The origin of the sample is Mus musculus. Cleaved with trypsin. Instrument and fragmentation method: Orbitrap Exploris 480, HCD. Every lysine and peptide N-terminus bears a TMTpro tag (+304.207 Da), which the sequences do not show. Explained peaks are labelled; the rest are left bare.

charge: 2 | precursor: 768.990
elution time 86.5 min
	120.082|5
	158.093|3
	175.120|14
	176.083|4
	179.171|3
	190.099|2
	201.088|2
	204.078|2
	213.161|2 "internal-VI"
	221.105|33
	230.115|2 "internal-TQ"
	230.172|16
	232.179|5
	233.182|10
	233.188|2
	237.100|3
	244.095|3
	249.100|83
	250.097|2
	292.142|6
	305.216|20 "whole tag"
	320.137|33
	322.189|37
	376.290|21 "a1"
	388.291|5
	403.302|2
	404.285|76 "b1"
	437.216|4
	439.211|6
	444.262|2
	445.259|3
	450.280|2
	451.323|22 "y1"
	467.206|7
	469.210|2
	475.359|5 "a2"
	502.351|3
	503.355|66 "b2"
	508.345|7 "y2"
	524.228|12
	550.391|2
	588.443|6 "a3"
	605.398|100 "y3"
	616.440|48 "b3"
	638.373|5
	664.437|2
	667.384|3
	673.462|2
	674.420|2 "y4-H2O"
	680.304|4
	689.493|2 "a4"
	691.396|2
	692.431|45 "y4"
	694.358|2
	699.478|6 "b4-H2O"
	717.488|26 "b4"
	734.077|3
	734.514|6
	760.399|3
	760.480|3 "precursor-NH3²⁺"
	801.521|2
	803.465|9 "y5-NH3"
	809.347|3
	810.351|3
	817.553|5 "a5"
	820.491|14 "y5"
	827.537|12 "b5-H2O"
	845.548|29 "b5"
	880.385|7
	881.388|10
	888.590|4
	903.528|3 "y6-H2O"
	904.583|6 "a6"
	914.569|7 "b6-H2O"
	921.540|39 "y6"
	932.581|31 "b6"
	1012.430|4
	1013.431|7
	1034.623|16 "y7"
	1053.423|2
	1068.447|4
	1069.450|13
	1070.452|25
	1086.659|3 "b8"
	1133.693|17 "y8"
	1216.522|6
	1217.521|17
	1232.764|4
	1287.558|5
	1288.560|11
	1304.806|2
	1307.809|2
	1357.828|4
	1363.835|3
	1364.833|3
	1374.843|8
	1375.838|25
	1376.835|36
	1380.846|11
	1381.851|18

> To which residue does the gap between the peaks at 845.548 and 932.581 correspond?
A difference of 87.033 is observed; it matches serine (S), residue mass 87.032.

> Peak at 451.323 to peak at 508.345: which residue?
Gap 57.022: glycine (G), residue mass 57.021.

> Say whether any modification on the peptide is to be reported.
None to report.

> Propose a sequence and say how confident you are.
{"VVITQSPGK": "almost certain, 99%"}

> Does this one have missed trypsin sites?
Count: 0.

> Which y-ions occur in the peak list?
y1, y2, y3, y4, y5, y6, y7 and y8.

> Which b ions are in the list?
b1, b2, b3, b4, b5, b6 and b8.